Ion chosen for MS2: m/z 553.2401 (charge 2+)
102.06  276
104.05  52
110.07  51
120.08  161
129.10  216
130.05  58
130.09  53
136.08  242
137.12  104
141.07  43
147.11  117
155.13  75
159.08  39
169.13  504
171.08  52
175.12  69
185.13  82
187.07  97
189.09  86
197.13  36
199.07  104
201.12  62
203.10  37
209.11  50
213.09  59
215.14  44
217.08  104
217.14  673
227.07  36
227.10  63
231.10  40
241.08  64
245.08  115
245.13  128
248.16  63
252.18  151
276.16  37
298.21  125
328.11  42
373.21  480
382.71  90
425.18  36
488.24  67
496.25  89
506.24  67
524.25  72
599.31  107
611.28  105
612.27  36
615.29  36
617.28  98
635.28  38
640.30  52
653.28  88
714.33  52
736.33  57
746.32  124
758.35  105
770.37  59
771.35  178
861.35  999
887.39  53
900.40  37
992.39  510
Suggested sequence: IMN[+0.9840]EEDPEK
P(correct): 99%
PTMs: deamidation on N3 | Molecular formula: C45H72N10O20S | Theoretical neutral mass: 1104.4645 Da | Share of listed intensity explained: 52% | Cleavages seen: 8 of 8 | Protein: PAT complex subunit CCDC47 (CCDC47, Q96A33) | Measured neutral mass: 1104.466 Da
Fragment ions:
102.06	imm E
104.05	imm M
129.10	y_1-18
130.09	y_1-17
147.11	y_1
213.09	internal-DP
217.08	internal-N[+0.9840]E-28
217.14	a_2
227.07	internal-N[+0.9840]E-18
227.10	internal-PE
245.08	internal-N[+0.9840]E
245.13	b_2
276.16	y_2
373.21	y_3
488.24	y_4
617.28	y_5
746.32	y_6
861.35	y_7
992.39	y_8

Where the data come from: The material is from Homo sapiens. Conditions of this sample: material: prostate tissue, FFPE radical prostatectomy; extract: whole cell protein extract, FASP digest; method: super-SILAC spike-in, SAX fractionation, Q Exactive. For digestion, trypsin was used. Fragmentation by HCD.